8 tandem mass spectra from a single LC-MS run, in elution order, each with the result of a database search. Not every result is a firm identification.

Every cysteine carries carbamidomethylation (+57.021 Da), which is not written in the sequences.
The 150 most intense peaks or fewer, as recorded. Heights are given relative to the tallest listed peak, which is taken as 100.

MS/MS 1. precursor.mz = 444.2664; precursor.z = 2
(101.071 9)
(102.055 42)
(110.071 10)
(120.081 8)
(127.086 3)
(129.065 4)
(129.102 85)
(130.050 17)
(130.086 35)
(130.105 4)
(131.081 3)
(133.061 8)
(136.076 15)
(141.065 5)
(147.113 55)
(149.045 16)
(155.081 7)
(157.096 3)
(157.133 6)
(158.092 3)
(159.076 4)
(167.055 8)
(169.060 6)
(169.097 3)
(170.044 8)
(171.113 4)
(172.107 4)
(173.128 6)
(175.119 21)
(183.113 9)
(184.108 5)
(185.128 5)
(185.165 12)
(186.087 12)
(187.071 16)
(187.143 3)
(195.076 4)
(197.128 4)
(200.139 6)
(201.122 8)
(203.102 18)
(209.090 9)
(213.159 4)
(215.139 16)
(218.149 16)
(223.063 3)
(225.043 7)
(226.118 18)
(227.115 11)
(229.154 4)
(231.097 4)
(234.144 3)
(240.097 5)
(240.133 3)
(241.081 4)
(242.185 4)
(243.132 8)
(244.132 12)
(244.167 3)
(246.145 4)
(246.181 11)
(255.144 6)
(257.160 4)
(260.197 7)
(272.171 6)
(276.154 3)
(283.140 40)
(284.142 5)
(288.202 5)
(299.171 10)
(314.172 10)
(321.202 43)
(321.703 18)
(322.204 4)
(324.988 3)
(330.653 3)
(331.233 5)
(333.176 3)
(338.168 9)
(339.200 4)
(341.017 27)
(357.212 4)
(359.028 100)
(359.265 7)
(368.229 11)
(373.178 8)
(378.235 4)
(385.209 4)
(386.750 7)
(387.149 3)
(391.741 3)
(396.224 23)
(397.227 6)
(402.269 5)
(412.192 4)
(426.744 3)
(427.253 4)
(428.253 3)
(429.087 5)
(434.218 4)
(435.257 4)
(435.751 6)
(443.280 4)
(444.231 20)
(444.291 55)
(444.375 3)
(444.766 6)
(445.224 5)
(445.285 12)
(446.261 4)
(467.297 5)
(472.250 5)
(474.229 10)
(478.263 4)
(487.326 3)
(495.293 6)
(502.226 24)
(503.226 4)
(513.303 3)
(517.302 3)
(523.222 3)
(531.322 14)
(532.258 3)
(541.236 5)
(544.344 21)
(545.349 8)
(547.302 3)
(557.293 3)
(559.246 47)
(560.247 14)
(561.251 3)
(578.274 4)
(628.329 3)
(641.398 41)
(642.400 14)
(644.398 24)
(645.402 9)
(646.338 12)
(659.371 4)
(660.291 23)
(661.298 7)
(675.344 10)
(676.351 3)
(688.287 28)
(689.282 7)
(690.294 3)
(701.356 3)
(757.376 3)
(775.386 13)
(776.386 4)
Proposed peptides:
#1 DKIEAIAK, probability 90%
Fragment ions: immonium E 102.055 | y1-H2O 129.102 | y1-NH3 130.086 | y1-H2O isotope 130.105 | y1 147.113 | y2-H2O 200.139 | y2-NH3 201.122 | y2 218.149 | b2-H2O 226.118 | b2 244.132 | y3 331.233 | b3-H2O 339.200 | b3 357.212 | y7-NH3^2+ 378.235 | y7^2+ 386.750 | y4 402.269 | precursor-H2O^2+ 435.257 | precursor-NH3^2+ 435.751 | y5-H2O 513.303 | b5 557.293 | y6 644.398 | y6 isotope 645.402
Likely also present: SREEGEPGQIVK, charge 3, m/z 443.56; its peaks: y2 246.181 | y3 359.265 | y4 487.326 | b4 502.226 | y5 544.344 | b5 559.246 | y6 641.398 | b6 688.287

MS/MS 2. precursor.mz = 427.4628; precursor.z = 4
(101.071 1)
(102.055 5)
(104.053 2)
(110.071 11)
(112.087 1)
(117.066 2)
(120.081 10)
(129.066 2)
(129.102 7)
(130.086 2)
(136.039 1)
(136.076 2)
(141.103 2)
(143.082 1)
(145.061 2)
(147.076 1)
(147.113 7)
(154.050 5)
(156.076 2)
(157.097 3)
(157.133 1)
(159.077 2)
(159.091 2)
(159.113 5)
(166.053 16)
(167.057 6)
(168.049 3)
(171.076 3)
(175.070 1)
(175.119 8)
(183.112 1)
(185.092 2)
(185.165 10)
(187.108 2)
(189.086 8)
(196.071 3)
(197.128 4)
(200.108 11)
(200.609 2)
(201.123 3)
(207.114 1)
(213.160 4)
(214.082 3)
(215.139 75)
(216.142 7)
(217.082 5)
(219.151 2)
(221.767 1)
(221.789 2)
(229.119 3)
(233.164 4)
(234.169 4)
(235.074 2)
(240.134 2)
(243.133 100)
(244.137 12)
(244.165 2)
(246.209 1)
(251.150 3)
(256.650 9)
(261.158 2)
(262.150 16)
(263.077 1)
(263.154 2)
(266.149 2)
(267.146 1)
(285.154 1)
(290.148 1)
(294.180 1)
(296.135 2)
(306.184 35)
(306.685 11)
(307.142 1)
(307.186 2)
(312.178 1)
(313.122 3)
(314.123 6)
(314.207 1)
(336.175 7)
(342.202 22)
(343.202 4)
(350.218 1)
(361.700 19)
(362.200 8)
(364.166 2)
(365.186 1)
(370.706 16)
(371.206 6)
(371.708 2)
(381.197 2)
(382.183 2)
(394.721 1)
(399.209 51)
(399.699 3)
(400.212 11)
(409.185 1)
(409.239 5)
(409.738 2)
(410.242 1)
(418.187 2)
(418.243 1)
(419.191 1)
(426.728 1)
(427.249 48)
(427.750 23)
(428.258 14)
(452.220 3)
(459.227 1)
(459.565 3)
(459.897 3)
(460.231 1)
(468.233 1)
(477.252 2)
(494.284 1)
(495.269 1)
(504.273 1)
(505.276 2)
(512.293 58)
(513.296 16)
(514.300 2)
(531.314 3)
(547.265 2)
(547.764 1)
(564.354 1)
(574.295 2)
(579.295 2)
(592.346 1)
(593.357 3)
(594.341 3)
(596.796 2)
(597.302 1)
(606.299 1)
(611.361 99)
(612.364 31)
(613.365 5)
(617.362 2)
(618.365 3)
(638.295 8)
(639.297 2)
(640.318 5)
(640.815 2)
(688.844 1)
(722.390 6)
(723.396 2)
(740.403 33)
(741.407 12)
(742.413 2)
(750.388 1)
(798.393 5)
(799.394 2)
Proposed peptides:
#1 GSSVPSVSAHPSHIGCK, probability 90%
Fragment ions: immonium H 110.071 | a2 117.066 | y1-H2O 129.102 | y1-NH3 130.086 | b2 145.061 | y1 147.113 | b3-H2O 214.082 | y2 307.142 | y3 364.166 | y7^2+ 399.699 | y8-H2O^2+ 459.227 | y13^3+ 459.565 | y13^3+ isotope 459.897 | y13^3+ 2nd isotope 460.231 | y8^2+ 468.233 | y4 477.252 | b12^2+ 547.265 | b12^2+ isotope 547.764 | y11^2+ 596.796 | y11^2+ isotope 597.302 | y12^2+ 640.318 | y12^2+ isotope 640.815 | y13^2+ 688.844 | y7 798.393 | y7 isotope 799.394

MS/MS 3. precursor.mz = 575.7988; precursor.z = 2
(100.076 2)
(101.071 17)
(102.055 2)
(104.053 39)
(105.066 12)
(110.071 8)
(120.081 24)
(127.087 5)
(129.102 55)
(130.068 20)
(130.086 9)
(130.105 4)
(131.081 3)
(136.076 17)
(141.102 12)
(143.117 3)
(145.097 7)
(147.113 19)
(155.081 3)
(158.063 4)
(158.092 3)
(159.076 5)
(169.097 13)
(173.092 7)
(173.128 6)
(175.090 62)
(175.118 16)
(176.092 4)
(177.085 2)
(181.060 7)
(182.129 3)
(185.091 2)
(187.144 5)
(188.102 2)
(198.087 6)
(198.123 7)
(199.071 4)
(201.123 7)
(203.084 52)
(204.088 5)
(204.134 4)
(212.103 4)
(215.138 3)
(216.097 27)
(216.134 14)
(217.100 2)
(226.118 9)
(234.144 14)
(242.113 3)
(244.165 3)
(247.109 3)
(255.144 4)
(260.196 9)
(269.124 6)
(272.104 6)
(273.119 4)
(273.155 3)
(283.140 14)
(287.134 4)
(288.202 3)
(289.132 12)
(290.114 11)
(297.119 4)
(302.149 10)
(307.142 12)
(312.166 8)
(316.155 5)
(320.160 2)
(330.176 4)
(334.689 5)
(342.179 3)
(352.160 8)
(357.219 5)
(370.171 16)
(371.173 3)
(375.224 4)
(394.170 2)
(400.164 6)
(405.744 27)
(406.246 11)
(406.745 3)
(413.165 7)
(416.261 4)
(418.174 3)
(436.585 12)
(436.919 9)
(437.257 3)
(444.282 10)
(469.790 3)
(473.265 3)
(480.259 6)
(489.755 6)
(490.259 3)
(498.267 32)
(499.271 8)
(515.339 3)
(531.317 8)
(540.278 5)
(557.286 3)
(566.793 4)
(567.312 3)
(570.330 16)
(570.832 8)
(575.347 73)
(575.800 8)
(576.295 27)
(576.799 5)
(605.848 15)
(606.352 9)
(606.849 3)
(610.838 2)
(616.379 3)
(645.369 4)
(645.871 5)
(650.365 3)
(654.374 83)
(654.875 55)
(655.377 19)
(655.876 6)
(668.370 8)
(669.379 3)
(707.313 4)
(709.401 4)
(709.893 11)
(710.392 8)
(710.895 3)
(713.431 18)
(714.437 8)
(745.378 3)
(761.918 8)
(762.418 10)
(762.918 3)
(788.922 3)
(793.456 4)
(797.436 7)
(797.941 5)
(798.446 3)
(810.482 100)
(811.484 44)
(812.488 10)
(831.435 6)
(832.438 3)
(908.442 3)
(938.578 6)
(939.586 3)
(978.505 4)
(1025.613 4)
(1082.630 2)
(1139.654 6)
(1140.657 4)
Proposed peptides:
#1 ATFYHSPISK, probability 99%
Fragment ions: immonium H 110.071 | immonium F 120.081 | y1-H2O 129.102 | y1-NH3 130.086 | y1-H2O isotope 130.105 | immonium Y 136.076 | a2 145.097 | y1 147.113 | b2-H2O 155.081 | b2 173.092 | y2-H2O 216.134 | y2 234.144 | b3-H2O 302.149 | b3 320.160 | y6^2+ 334.689 | y4 444.282 | y8^2+ 489.755 | y8^2+ isotope 490.259 | y5 531.317 | y9^2+ 540.278 | precursor-H2O^2+ 566.793 | precursor^2+ 575.800 | y6-H2O 650.365 | y6 668.370 | y6 isotope 669.379 | b6 707.313 | y7 831.435 | y7 isotope 832.438 | y8 978.505
Likely also present: MASQPAGGSKPPTVQIR, charge 3, m/z 575.64; its peaks: y1 175.118 | b2 203.084 | y2 288.202 | b3 290.114 | y3 416.261 | b4 418.174 | y5 616.379 | y6 713.431 | y7 810.482 | y8 938.578 | y9 1025.613 | y10 1082.630 | y11 1139.654

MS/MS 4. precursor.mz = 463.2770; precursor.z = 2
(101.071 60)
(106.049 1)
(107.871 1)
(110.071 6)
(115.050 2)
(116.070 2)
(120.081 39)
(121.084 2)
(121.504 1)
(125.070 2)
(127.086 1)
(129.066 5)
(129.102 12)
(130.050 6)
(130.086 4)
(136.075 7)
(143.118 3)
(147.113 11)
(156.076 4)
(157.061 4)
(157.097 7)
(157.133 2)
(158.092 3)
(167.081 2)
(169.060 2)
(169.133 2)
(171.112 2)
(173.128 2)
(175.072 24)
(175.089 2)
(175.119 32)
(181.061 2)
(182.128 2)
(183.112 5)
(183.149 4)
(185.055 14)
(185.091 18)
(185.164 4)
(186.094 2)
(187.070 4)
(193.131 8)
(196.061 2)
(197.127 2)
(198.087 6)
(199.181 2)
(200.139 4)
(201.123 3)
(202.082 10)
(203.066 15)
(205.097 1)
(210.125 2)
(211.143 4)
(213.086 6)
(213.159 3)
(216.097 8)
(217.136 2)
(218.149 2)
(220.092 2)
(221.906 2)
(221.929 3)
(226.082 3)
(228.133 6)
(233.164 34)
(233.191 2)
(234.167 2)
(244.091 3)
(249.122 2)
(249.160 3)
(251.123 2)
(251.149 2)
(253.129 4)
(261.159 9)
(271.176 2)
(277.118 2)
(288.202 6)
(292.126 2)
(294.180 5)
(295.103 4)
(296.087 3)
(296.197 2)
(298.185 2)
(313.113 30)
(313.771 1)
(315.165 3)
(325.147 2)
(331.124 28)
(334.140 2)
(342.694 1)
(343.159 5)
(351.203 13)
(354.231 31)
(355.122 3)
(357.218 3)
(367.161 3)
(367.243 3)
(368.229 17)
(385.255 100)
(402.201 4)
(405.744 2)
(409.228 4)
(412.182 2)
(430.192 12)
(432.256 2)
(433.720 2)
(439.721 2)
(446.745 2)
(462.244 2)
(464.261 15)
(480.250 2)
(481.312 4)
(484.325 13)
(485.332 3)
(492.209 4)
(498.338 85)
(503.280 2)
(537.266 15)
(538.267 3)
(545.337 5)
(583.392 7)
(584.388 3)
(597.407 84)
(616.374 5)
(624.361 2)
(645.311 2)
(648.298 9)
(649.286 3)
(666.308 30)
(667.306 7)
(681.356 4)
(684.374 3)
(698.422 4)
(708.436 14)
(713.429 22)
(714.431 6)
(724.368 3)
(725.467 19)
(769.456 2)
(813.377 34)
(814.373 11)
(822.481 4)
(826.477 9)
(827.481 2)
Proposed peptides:
#1 VGADVPIVR, probability 90%
Fragment ions: a2 129.102 | b2 157.097 | y1-NH3 158.092 | y1 175.119 | a3 200.139 | b3-H2O 210.125 | b3 228.133 | a4 315.165 | b4-H2O 325.147 | b4 343.159 | y4 484.325 | y4 isotope 485.332 | y5 583.392 | y6 698.422 | y7 769.456 | y8 826.477 | y8 isotope 827.481
Likely also present: DSQVIPIR, charge 2, m/z 464.27; its peaks: b2 203.066 | y2 288.202 | b3 331.124 | y3 385.255 | b4 430.192 | y4 498.338 | y5 597.407 | y6 725.467

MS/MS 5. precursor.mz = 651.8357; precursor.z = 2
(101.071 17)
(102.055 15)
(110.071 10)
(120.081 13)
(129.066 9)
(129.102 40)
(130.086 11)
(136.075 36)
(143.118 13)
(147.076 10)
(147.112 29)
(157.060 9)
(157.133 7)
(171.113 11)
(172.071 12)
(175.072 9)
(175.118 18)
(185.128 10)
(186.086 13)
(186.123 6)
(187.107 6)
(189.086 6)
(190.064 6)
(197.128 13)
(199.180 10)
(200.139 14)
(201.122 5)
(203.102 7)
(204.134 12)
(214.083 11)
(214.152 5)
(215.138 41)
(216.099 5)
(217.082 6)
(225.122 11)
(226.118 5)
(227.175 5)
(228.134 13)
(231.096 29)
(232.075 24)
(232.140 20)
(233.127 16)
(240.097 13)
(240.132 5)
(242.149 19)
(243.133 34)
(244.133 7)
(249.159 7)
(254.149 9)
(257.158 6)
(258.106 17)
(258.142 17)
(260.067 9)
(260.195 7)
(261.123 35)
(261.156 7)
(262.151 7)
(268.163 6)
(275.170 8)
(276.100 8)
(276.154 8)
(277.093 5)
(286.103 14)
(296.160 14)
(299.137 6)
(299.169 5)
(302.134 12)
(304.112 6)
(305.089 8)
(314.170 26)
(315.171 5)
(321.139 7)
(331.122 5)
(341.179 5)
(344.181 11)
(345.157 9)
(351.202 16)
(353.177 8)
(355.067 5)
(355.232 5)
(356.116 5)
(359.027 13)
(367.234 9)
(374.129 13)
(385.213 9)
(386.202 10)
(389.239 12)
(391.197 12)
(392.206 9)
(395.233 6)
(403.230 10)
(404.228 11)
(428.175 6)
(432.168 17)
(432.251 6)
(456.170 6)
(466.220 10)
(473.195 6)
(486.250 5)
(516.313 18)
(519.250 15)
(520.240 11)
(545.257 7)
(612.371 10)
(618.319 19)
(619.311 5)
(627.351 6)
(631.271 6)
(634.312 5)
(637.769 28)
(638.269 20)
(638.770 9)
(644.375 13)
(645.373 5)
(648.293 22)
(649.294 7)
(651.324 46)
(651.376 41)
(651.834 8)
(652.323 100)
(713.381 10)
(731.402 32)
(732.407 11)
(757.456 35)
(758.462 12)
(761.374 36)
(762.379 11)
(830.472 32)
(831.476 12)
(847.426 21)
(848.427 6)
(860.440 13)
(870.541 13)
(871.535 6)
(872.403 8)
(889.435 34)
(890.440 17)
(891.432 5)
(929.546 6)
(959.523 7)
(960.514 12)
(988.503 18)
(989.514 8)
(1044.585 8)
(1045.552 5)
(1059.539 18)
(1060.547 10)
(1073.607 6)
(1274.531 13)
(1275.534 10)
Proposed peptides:
#1 NGSDVVLVDTAGR, probability 90%
Fragment ions: b2 172.071 | y1 175.118 | y2 232.140 | b4-H2O 356.116 | b4 374.129 | y4 404.228 | b5-NH3 456.170 | b5 473.195 | y5 519.250 | y6 618.319 | precursor^2+ 651.834 | y7 731.402 | y7 isotope 732.407 | y8 830.472 | y8 isotope 831.476 | y9 929.546
Likely also present: ELAVQIQEESR, charge 2, m/z 651.34; its peaks: b2 243.133 | y2 262.151 | b3 314.170 | y5 648.293 | y6 761.374 | y7 889.435 | y8 988.503 | y9 1059.539

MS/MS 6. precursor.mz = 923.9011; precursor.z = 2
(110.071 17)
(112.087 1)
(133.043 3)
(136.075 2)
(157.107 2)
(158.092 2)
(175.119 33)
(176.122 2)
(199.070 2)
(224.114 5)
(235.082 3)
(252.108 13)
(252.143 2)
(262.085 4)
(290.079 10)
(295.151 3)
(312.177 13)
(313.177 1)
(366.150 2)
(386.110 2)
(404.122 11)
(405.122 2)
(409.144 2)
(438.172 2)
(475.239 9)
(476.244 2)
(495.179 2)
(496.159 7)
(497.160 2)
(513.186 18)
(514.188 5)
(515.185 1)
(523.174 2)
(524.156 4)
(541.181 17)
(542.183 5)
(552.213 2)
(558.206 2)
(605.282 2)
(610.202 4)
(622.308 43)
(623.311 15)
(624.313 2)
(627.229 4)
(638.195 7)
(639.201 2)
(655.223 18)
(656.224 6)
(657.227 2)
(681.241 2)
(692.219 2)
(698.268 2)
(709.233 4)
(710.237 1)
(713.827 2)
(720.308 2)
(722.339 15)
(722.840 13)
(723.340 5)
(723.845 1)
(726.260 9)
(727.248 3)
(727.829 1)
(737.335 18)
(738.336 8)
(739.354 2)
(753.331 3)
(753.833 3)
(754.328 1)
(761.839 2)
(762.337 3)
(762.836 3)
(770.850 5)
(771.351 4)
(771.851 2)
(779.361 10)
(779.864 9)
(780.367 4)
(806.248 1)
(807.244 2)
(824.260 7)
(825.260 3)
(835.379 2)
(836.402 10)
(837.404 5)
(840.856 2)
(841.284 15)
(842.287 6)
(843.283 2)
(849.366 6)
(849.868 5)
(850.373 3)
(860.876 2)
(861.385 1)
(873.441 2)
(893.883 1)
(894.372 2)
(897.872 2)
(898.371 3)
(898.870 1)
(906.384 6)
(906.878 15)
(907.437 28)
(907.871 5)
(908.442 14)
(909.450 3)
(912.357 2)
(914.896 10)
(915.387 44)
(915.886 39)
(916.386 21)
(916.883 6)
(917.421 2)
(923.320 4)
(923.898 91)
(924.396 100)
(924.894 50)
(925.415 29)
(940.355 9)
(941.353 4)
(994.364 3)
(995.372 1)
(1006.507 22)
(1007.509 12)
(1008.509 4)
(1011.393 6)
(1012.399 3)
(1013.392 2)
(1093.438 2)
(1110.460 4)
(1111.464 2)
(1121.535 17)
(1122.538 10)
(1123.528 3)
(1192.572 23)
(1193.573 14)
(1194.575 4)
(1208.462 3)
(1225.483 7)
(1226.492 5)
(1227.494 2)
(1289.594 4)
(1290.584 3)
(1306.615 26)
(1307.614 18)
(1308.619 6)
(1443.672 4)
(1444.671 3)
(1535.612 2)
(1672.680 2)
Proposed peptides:
#1 CENHNADVAVDFYHR, probability 99%
Fragment ions: immonium H 110.071 | immonium R-NH3 112.087 | a1 133.043 | immonium Y 136.075 | y1-H2O 157.107 | y1-NH3 158.092 | y1 175.119 | y1 isotope 176.122 | NH-CO internal 224.114 | NH internal 252.108 | a2 262.085 | b2 290.079 | y2-NH3 295.151 | y2 312.177 | y2 isotope 313.177 | NHN internal 366.150 | b3-H2O 386.110 | b3 404.122 | b3 isotope 405.122 | HNAD internal 438.172 | y3 475.239 | y3 isotope 476.244 | a4 513.186 | a4 isotope 514.188 | b4-H2O 523.174 | b4-NH3 524.156 | b4 541.181 | b4 isotope 542.183 | y4-NH3 605.282 | y4 622.308 | y4 isotope 623.311 | y4 2nd isotope 624.313 | a5 627.229 | b5-NH3 638.195 | b5-NH3 isotope 639.201 | b5 655.223 | b5 isotope 656.224 | b5 2nd isotope 657.227 | a6 698.268 | b6-NH3 709.233 | b6-NH3 isotope 710.237 | y12-NH3^2+ 713.827 | y5-NH3 720.308 | y12^2+ 722.339 | y12^2+ isotope 722.840 | y12^2+ 2nd isotope 723.340 | y12^2+ 3rd isotope 723.845 | b6 726.260 | y5 737.335 | y5 isotope 738.336 | y13-NH3^2+ 770.850 | y13-NH3^2+ isotope 771.351 | y13-NH3^2+ 2nd isotope 771.851 | y13^2+ 779.361 | y13^2+ isotope 779.864 | y13^2+ 2nd isotope 780.367 | b7-NH3 824.260 | b7-NH3 isotope 825.260 | y6 836.402 | y6 isotope 837.404 | b7 841.284 | b7 isotope 842.287 | b7 2nd isotope 843.283 | y7 907.437 | y7 isotope 908.442 | y7 2nd isotope 909.450 | a8 912.357 | precursor-H2O^2+ 914.896 | precursor-NH3^2+ 915.387 | precursor-NH3^2+ isotope 915.886 | precursor-NH3^2+ 2nd isotope 916.386 | precursor-NH3^2+ 3rd isotope 916.883 | precursor^2+ 923.898 | precursor^2+ isotope 924.396 | precursor^2+ 2nd isotope 924.894 | b8 940.355 | b8 isotope 941.353 | b9-NH3 994.364 | b9-NH3 isotope 995.372 | y8 1006.507 | y8 isotope 1007.509 | y8 2nd isotope 1008.509 | b9 1011.393 | b9 isotope 1012.399 | b10-NH3 1093.438 | b10 1110.460 | b10 isotope 1111.464 | y9 1121.535 | y9 isotope 1122.538 | y10 1192.572 | y10 isotope 1193.573 | y10 2nd isotope 1194.575 | b11-NH3 1208.462 | b11 1225.483 | b11 isotope 1226.492 | b11 2nd isotope 1227.494 | y11-NH3 1289.594 | y11 1306.615 | y11 isotope 1307.614 | y11 2nd isotope 1308.619 | y12 1443.672 | y12 isotope 1444.671 | b13 1535.612 | b14 1672.680

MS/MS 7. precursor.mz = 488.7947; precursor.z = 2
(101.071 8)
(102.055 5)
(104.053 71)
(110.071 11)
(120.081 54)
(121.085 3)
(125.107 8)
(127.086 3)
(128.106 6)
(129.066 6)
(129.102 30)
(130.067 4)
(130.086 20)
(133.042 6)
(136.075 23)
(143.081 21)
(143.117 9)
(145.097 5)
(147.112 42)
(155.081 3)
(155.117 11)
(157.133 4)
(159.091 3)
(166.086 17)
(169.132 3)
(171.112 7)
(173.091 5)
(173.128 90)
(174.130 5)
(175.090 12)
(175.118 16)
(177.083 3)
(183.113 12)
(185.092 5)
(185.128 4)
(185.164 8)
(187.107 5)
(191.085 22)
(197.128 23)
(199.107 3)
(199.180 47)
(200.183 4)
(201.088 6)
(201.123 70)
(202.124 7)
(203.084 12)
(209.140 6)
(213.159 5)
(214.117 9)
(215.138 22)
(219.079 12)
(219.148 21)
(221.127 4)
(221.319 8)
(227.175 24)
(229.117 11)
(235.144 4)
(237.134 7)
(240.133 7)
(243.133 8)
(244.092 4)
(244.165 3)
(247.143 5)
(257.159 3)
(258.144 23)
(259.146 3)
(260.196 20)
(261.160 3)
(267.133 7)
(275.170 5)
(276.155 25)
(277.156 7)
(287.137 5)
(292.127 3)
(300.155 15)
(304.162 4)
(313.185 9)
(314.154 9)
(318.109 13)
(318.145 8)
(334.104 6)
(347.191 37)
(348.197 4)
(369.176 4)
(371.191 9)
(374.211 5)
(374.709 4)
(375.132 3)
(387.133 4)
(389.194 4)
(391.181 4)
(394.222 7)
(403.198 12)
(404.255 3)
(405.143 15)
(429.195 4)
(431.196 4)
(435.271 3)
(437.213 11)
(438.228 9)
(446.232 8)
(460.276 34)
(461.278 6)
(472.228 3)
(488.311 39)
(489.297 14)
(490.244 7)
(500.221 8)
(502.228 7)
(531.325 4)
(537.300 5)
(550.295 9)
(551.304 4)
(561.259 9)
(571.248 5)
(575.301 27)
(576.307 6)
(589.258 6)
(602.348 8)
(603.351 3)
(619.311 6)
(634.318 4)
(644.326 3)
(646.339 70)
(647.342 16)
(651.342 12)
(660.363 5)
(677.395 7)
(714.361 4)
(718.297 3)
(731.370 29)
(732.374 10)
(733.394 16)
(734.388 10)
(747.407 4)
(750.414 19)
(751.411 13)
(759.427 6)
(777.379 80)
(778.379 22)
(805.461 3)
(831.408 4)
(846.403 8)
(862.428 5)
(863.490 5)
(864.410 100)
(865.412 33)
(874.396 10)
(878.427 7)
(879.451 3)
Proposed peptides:
#1 LLVNVYQK, probability 99%
Fragment ions: immonium Q 101.071 | y1-H2O 129.102 | y1-NH3 130.086 | immonium Y 136.075 | y1 147.112 | a2 199.180 | a2 isotope 200.183 | b2 227.175 | y2-H2O 257.159 | y2-NH3 258.144 | y2-NH3 isotope 259.146 | y2 275.170 | y3 438.228 | y4 537.300 | y5-NH3 634.318 | y5 651.342 | y6 750.414 | y6 isotope 751.411 | y7 863.490

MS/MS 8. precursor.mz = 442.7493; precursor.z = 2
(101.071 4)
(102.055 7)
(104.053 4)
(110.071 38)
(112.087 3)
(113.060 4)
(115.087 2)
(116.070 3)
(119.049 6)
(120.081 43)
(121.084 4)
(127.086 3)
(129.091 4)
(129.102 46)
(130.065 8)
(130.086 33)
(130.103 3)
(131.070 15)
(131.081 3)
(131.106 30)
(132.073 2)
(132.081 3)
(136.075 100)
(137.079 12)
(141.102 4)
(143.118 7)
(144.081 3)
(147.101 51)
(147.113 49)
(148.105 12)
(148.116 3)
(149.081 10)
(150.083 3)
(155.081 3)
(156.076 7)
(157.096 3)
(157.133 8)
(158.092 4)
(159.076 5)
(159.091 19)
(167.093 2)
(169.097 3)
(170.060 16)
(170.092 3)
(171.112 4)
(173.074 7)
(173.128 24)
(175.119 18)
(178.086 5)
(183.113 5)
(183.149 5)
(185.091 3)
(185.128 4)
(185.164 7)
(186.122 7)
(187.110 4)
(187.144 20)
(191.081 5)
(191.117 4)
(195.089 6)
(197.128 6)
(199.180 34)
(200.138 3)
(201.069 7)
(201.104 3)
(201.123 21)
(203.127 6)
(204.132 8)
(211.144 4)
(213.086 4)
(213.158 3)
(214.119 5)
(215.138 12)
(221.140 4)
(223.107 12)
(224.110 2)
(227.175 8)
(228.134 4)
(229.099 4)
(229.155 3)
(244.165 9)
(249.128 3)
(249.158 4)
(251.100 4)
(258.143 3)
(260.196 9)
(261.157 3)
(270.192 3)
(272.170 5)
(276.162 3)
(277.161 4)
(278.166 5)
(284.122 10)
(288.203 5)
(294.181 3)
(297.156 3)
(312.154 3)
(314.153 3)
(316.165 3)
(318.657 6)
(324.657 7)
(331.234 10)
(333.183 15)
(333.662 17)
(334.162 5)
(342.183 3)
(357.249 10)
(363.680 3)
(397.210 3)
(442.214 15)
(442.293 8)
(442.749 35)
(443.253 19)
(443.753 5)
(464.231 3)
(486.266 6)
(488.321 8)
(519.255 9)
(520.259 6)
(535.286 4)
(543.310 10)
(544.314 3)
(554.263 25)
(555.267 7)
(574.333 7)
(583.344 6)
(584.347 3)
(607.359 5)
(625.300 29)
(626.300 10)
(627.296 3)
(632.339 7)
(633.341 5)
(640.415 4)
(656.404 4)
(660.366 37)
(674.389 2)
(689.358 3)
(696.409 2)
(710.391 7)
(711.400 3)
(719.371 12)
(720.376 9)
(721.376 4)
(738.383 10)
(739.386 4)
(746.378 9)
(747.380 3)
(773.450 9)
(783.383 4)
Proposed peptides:
#1 MPIDPIAK, probability 40%
Fragment ions: immonium M 104.053 | y1-H2O 129.102 | y1-NH3 130.086 | y1-H2O isotope 130.103 | y1 147.113 | y1 isotope 148.116 | y2-H2O 200.138 | a2 201.104 | y2-NH3 201.123 | b2 229.099 | y3 331.234 | b3 342.183 | precursor^2+ 442.749 | precursor^2+ isotope 443.253 | precursor^2+ 2nd isotope 443.753 | y5 543.310 | y5 isotope 544.314 | b5 554.263 | b5 isotope 555.267 | a7 710.391 | a7 isotope 711.400 | b7 738.383 | b7 isotope 739.386

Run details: In terms of species, the sample is from Arabidopsis thaliana. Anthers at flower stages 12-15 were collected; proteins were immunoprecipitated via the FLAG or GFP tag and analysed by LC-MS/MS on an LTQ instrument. Sample details: material: anthers; time: flower stage 12-15; genotype: QQS overexpression (35S:QQS-GFP); extract: anti-GFP immunoprecipitation. The digest was prepared with trypsin. Note that the data were acquired on LTQ with HCD fragmentation.